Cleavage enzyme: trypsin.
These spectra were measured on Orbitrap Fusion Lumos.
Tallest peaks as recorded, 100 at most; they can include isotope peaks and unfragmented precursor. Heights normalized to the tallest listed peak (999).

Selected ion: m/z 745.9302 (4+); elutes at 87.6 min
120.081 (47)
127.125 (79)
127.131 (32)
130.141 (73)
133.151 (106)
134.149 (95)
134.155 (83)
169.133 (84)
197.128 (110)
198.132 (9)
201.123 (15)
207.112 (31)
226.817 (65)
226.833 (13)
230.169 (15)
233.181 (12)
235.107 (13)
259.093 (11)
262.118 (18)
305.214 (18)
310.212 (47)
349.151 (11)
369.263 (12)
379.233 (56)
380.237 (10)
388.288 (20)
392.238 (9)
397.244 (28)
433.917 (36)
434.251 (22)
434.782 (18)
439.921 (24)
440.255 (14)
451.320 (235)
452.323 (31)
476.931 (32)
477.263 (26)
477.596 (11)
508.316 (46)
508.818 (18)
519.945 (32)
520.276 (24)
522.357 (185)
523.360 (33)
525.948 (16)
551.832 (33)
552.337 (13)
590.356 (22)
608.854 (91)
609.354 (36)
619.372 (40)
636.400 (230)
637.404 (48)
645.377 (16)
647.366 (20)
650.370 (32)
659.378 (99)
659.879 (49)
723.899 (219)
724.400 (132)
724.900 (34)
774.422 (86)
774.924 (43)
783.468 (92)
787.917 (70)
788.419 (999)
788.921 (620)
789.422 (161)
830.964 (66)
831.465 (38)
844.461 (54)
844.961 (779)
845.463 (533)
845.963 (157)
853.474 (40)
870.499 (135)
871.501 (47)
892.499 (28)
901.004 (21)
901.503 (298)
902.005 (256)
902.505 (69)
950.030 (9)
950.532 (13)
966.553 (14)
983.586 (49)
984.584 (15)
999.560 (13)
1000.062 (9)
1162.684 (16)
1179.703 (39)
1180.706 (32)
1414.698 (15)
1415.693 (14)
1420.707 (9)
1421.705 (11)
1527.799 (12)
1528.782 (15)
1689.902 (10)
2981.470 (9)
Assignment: [+304.2071]-K[+304.2071]MFSNTEELLPVISFNAK[+304.2071]
Confidence: confident, 99%
Modified residues: a TMTpro tag on the N-terminus, a TMTpro tag on K1 and a TMTpro tag on K18 | Chemical formula: C118[13C]21H225N25[15N]6O37S | Calculated monoisotopic mass: 2979.6925 Da | Mass error: -0.3 ppm | Explained intensity: 88% | Backbone bonds with an ion: 17 of 17 | Residues the ladder does not order: none
Marked peaks: 788.419 = b8(2+); 844.961 = b9(2+); 788.921 = b8(2+)+i; 845.463 = b9(2+)+i; 901.503 = b10(2+); 902.005 = b10(2+)+i; 451.320 = y1; 636.400 = y3; 723.899 = b7(2+); 522.357 = y2; 789.422 = b8(2+)+2i; 845.963 = b9(2+)+2i; 870.499 = y5; 724.400 = b7(2+)+i; 197.128 = PV internal; 133.151 = reporter ion; 659.378 = b6(2+); 134.149 = reporter ion; 783.468 = y4; 608.854 = b5(2+); 169.133 = PV-CO internal; 134.155 = reporter ion; 127.125 = reporter ion; 130.141 = reporter ion; 902.505 = b10(2+)+2i; 983.586 = y6; 659.879 = b6(2+)+i; 637.404 = y3+i; 871.501 = y5+i; 120.081 = F immonium; 310.212 = LPV internal; 508.316 = b3(2+); 853.474 = y5-NH3; 619.372 = y3-NH3; 1179.703 = y8; 609.354 = b5(2+)+i; 724.900 = b7(2+)+2i; 551.832 = b4(2+); 523.360 = y2+i; 650.370 = b6-H2O(2+); 1180.706 = y8+i; 127.131 = reporter ion; 452.323 = y1+i; 207.112 = FS-CO internal; 397.244 = PVIS internal; 892.499 = b10-H2O(2+); 590.356 = y8(2+); 305.214 = cleaved tag; 262.118 = FN internal; 434.782 = b2(2+); 508.818 = b3(2+)+i; 1162.684 = y8-NH3; 201.123 = IS internal; 984.584 = y6+i; 966.553 = y6-NH3; 999.560 = b12(2+); 950.532 = b11(2+)+i; 552.337 = b4(2+)+i; 235.107 = FS internal; 369.263 = b1(2+); 349.151 = FSN internal; 259.093 = EE internal; 198.132 = PV internal+i; 1000.062 = b12(2+)+i; 950.030 = b11(2+); 392.238 = y4(2+)